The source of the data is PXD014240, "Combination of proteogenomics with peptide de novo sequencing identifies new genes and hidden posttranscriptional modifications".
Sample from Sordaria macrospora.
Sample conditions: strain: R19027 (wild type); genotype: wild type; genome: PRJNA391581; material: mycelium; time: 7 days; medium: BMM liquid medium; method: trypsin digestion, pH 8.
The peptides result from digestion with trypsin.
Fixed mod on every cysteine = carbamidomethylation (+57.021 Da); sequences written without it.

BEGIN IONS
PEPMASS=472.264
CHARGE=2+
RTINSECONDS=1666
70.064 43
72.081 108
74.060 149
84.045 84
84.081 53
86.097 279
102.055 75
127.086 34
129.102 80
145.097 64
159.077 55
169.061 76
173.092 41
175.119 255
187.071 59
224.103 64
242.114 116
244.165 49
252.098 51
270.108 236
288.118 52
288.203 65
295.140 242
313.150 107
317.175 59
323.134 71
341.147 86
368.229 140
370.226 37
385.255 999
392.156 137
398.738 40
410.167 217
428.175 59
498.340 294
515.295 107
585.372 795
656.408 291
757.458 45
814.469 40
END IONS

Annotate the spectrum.
- immonium P, 70.064
- immonium T, 74.060
- immonium E-H2O, 84.045
- immonium L/I, 86.097
- a1, 102.055
- int(TA-CO), 145.097
- a2, 159.077
- b2-H2O, 169.061
- int(TA), 173.092
- y1, 175.119
- b2, 187.071
- b3-H2O, 270.108
- b3, 288.118
- y2, 288.203
- b4-H2O, 341.147
- y3-NH3, 368.229
- y7-H2O 2+, 370.226
- y3, 385.255
- y8-H2O 2+, 398.738
- b5-H2O, 428.175
- y4, 498.340
- y5, 585.372
- y6, 656.408
- y7, 757.458

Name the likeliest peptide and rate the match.
EGTASIPLR
Reliability: very strong, 99%